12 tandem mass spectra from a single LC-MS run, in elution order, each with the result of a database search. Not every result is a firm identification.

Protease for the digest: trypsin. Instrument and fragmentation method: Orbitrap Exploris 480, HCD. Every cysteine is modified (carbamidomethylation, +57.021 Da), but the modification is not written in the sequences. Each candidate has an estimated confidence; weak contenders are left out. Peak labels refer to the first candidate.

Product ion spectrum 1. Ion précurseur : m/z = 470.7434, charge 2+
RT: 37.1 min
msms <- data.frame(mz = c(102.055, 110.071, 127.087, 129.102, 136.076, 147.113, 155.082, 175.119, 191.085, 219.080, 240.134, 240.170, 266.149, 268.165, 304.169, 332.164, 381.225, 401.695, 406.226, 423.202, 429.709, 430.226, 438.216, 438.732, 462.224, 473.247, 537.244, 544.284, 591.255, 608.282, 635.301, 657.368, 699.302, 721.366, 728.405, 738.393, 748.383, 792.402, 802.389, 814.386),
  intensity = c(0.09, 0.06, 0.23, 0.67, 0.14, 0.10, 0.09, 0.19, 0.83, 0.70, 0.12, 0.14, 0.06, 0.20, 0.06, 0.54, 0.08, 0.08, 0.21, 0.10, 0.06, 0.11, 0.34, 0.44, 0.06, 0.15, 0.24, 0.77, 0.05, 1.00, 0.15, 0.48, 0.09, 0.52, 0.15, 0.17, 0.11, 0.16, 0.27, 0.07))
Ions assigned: 175.12 = y1 +R, 699.30 = y5, 635.30 = y5-CH4SO, 748.38 = y6-CH4SO, 462.22 = precursor-NH3²⁺
Likeliest peptide: KIM[Oxidation]MM[Oxidation]VR, very low, 35%; else KIM[Oxidation]M[Oxidation]MVR, very low, 30%; else KIMM[Oxidation]M[Oxidation]VR, very low, 25%
Too few site-determining ions to place the modification firmly.
Probable second peptide in the scan: M[Oxidation]AIANTM[Oxidation]R (2+), giving 219.08 = b2, 332.16 = b3, 423.20 = y3, 537.24 = y4, 608.28 = y5, 721.37 = y6, 792.40 = y7

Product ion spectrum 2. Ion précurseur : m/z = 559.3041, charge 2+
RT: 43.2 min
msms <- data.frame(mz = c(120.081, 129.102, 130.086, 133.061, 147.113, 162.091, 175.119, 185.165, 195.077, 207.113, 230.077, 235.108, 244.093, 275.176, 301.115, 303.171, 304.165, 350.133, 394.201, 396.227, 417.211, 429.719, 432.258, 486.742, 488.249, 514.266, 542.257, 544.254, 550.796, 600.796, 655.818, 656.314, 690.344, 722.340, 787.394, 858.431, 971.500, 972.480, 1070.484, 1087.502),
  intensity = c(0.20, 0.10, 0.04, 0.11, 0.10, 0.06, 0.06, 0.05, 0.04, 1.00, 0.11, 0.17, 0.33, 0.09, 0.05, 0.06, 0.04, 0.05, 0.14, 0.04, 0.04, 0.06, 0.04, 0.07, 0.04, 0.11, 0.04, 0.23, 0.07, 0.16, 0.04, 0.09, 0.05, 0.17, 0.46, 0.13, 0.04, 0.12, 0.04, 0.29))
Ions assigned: 147.11 = y1 +K, 971.50 = b8, 129.10 = y1-H2O, 130.09 = y1-NH3, 550.80 = precursor-NH3²⁺
Likeliest peptide: RPEWLTSTK, low, 60%

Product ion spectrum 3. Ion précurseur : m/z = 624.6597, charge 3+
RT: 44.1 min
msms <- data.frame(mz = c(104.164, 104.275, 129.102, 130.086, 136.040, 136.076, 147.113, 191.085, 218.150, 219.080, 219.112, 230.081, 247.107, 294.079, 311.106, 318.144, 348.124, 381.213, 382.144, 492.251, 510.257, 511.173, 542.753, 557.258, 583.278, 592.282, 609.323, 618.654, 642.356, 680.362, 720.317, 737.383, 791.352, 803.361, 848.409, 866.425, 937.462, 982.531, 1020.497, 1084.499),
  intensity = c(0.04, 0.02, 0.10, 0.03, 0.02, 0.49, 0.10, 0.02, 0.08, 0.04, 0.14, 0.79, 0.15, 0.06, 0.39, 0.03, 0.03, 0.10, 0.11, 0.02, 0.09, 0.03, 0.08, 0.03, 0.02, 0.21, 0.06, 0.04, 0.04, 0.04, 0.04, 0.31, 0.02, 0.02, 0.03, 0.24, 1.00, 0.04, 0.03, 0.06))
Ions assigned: 642.36 = y5, 982.53 = y9, 618.65 = precursor-H2O³⁺
Likeliest peptide: QSGGIM[Oxidation]TAKPAATPEIQR, low, 60%
Probable second peptide in the scan: YM[Oxidation]AEGAVEYAK (2+), giving 147.11 = y1, 218.15 = y2, 311.11 = b2, 381.21 = y3, 382.14 = b3, 510.26 = y4, 609.32 = y5, 680.36 = y6, 737.38 = y7, 866.43 = y8, 937.46 = y9, 1084.50 = y10

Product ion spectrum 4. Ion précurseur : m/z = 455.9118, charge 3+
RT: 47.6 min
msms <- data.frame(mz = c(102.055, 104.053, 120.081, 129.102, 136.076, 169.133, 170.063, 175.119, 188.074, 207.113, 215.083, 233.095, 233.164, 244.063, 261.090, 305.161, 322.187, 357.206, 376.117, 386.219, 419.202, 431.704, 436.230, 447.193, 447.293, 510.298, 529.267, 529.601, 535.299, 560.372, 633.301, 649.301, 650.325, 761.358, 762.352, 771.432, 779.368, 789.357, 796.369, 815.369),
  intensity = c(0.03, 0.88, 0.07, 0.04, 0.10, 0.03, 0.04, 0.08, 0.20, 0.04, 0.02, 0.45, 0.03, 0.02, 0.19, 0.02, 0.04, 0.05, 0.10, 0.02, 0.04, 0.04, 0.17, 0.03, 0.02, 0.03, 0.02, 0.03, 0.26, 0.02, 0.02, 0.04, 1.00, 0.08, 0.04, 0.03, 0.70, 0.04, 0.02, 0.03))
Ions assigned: 447.29 = y4, 560.37 = y5 +L, 510.30 = y9²⁺, 129.10 = y1-H2O, 104.05 = immonium M, 120.08 = immonium F
Likeliest peptide: MNTPNTFLATKK, high, 85%
Bonds covered: 3 of 11
Probable second peptide in the scan: MEDVNFR (2+), giving 175.12 = y1, 261.09 = b2, 322.19 = y2, 376.12 = b3, 436.23 = y3, 535.30 = y4, 650.33 = y5, 779.37 = y6

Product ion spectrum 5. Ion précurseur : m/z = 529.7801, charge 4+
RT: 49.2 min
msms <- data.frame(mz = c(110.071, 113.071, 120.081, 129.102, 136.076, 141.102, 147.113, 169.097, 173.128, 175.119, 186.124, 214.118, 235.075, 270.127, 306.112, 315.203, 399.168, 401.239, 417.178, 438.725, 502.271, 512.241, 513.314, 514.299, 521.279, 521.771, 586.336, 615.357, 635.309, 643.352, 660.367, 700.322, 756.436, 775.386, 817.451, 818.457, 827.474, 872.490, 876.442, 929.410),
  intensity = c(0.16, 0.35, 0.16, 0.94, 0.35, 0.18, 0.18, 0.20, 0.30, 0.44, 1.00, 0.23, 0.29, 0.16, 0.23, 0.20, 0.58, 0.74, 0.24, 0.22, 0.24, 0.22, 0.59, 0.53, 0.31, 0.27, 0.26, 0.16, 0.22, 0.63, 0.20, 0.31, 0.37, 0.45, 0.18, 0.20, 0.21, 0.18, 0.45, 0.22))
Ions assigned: 175.12 = y1 +R, 660.37 = y5, 876.44 = y7 +TD, 438.73 = y7²⁺, 214.12 = b2 +NV, 513.31 = y4-H2O, 514.30 = y4-NH3, 186.12 = a2, 110.07 = immonium H, 136.08 = immonium Y
Likeliest peptide: NVLNKHGYTNVTDEDIKR, high, 90%
Bonds covered: 4 of 17; Protein match: phosphoglycolate phosphatase (HMPREF2531_02744, A0A139LBQ8); Taxon: Bacteroides intestinalis

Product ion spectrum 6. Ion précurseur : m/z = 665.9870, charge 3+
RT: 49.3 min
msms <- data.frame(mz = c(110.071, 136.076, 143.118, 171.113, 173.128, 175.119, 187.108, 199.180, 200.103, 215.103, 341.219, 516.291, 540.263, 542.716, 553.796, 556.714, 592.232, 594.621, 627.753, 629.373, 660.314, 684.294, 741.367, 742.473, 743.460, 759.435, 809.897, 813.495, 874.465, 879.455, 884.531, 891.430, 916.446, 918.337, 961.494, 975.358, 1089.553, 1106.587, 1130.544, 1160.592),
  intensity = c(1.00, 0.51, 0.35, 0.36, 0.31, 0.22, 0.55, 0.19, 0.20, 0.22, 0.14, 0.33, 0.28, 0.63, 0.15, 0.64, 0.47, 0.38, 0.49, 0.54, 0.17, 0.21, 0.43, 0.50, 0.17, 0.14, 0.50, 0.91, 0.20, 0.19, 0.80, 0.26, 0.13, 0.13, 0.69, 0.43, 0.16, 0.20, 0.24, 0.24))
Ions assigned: 175.12 = y1 +R, 516.29 = y4 +NVQ, 629.37 = y5 +I, 813.50 = y7 +AL, 884.53 = y8 +A, 741.37 = y13²⁺, 809.90 = y14²⁺ +H, 891.43 = y15²⁺ +Y, 594.62 = y15³⁺, 215.10 = b2 +DV, 918.34 = b7, 975.36 = b8 +G, 556.71 = b9²⁺ +H, 592.23 = b10²⁺ +A, 627.75 = b11²⁺ +A, 684.29 = b12²⁺ +L, 187.11 = a2, 660.31 = precursor-NH3³⁺, 341.22 = int LIN, 110.07 = immonium H, 136.08 = immonium Y
Likeliest peptide: DVYHCNEGHAALINVQR, very high, 99%
Bonds covered: 11 of 16
Probable second peptide in the scan: AVAQSDAELAVTR (2+), giving 171.11 = b2, 759.44 = y7, 874.47 = y8, 961.49 = y9, 1089.55 = y10, 1160.59 = y11

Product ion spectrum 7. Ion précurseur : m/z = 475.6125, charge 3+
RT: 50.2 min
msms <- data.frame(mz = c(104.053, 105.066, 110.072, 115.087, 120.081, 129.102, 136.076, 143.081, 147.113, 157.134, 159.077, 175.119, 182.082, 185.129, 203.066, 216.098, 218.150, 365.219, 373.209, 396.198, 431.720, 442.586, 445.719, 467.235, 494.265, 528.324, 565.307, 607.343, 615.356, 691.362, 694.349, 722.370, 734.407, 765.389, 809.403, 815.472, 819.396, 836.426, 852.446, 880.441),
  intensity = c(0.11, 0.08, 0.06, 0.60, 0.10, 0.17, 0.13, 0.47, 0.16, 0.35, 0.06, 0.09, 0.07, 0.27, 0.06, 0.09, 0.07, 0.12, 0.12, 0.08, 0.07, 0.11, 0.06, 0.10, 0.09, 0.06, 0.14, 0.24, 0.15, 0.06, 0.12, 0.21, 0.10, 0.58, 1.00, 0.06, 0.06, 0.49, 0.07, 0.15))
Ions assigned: 175.12 = y1 +R, 528.32 = y5, 615.36 = y6 +S, 815.47 = y8 +SI, 442.59 = y14³⁺
Likeliest peptide: VPGVGTVSISGAPKR, high, 90%
Bonds covered: 5 of 14
Probable second peptide in the scan: AASDLEFAK (2+), giving 143.08 = b2, 147.11 = y1, 218.15 = y2, 365.22 = y3, 607.34 = y5, 722.37 = y6, 809.40 = y7, 880.44 = y8

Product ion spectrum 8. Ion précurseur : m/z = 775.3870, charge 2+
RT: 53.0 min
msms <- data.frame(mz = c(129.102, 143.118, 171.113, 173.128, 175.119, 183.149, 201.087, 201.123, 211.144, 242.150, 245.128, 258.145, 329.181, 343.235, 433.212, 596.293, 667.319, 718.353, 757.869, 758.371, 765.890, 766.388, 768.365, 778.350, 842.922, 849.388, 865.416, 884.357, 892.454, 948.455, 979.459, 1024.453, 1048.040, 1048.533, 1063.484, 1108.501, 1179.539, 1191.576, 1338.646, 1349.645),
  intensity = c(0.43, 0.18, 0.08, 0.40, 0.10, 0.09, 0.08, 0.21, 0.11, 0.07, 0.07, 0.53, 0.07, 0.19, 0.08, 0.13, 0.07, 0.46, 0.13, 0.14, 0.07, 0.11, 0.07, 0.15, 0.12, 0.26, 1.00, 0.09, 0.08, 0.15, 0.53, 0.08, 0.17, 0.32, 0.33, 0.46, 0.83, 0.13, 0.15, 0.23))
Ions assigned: 175.12 = y1 +R, 667.32 = y5, 768.37 = y6 +T, 865.42 = y7 +P, 433.21 = y7²⁺, 979.46 = y8 +N, 1108.50 = y9 +E, 1179.54 = y10 +A, 1349.65 = y12 +GI, 201.12 = b2 +SI, 258.15 = b3 +G, 173.13 = a2, 143.12 = int IG-CO, 171.11 = int IG, 201.09 = int AE, 242.15 = int GIA
Likeliest peptide: SIGIAENPTNNTYR, very high, 99%
Bonds covered: 9 of 13
Probable second peptide in the scan: IPFKDVAAECGVSR (2+), giving 211.14 = b2, 778.35 = y7, 849.39 = y8, 948.46 = y9, 1063.48 = y10, 1191.58 = y11, 1338.65 = y12

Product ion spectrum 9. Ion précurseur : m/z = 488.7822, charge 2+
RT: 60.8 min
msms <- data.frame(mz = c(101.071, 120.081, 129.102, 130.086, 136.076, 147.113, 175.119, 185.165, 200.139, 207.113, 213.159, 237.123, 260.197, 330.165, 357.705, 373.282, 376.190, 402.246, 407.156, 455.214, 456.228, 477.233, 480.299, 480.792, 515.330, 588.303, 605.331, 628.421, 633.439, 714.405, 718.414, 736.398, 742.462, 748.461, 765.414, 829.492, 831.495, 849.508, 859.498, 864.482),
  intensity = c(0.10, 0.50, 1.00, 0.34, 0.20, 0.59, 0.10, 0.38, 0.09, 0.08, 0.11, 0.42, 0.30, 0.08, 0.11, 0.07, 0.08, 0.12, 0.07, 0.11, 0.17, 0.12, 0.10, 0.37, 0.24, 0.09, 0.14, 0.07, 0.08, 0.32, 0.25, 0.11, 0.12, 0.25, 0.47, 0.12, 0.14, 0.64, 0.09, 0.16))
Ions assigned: 175.12 = y1 +R, 402.25 = y3 +LN, 515.33 = y4 +I, 628.42 = y5 +I, 742.46 = y6 +N, 829.49 = y7 +S, 207.11 = a2, 120.08 = immonium F
Likeliest peptide: FSNIILNR, very high, 99%
Bonds covered: 6 of 7; Protein match: Restriction endonuclease (DWX27_07580, A0AAQ0RTW8); Taxon: Bacteroides intestinalis
Probable second peptide in the scan: KTDLFILK (2+), giving 147.11 = y1, 260.20 = y2, 373.28 = y3, 605.33 = b5, 633.44 = y5, 718.41 = b6, 748.46 = y6, 831.50 = b7, 849.51 = y7

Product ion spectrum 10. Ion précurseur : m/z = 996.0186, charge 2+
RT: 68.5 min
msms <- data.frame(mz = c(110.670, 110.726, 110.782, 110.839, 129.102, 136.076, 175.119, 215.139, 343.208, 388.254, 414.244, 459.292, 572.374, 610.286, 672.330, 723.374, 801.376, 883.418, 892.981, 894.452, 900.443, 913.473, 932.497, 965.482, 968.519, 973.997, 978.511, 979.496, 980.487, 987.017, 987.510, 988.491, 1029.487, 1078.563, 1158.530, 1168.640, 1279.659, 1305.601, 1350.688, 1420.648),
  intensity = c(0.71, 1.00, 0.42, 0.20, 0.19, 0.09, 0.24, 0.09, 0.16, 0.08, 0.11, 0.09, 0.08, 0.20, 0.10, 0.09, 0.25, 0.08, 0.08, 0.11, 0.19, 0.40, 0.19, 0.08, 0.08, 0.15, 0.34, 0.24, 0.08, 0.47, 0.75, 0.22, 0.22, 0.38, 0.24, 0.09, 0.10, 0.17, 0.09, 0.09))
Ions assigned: 175.12 = y1 +R, 894.45 = y10, 1078.56 = y12 +AI, 913.47 = b9, 1168.64 = b12 +AIA, 1305.60 = y14-NH3, 900.44 = b20-NH3²⁺, 129.10 = a2, 987.02 = precursor-H2O²⁺, 987.51 = precursor-NH3²⁺
Likeliest peptide: GVGVLSREDAIAFGATGGTGR, low, 60%

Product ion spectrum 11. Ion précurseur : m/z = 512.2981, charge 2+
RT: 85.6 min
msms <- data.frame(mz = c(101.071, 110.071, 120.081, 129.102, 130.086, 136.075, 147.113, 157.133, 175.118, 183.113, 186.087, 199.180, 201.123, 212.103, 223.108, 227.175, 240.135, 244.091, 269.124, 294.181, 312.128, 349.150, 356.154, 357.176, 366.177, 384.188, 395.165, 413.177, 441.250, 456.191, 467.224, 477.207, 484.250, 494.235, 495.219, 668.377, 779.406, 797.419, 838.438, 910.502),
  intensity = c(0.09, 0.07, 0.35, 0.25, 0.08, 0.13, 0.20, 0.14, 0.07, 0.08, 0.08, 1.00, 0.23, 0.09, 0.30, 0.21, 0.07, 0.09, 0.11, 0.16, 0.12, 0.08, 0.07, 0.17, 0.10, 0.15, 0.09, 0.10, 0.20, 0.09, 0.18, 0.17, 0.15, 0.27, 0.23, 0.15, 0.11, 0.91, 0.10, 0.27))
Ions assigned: 147.11 = y1 +K, 294.18 = y2 +F, 441.25 = y3 +F, 668.38 = y5 +NI, 797.42 = y6 +E, 910.50 = y7 +I, 227.18 = b2 +LI, 129.10 = y1-H2O, 130.09 = y1-NH3, 779.41 = y6-H2O, 199.18 = a2, 244.09 = int EN, 357.18 = int IEN, 120.08 = immonium F
Likeliest peptide: LIENIFFK, very high, 99%
Bonds covered: 6 of 7

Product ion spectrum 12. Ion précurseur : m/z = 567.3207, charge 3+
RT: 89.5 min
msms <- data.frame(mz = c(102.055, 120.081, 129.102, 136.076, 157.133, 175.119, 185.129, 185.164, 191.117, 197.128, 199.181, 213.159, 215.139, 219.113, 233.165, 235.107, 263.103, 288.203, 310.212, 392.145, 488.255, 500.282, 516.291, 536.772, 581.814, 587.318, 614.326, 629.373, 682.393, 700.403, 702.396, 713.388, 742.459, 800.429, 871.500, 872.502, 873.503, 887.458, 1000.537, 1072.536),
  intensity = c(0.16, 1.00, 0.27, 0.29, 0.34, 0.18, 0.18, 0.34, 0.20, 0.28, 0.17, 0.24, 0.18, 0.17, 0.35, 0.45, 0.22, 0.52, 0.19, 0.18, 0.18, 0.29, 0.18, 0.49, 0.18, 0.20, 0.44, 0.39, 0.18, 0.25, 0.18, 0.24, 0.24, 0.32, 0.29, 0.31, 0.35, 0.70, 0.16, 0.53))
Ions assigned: 175.12 = y1 +R, 288.20 = y2 +I, 500.28 = y4 +PD, 614.33 = y5 +N, 713.39 = y6 +V, 800.43 = y7 +S, 887.46 = y8 +S, 1000.54 = y9 +I, 219.11 = b2 +FA, 488.26 = b5 +ATP, 587.32 = b6 +V, 700.40 = b7 +L, 682.39 = b7-H2O, 191.12 = a2, 185.16 = int VL-CO, 197.13 = int PV, 213.16 = int VL, 310.21 = int PVL, 120.08 = immonium F
Likeliest peptide: FAATPVLISSVNPDIR, high, 90%
Bonds covered: 11 of 15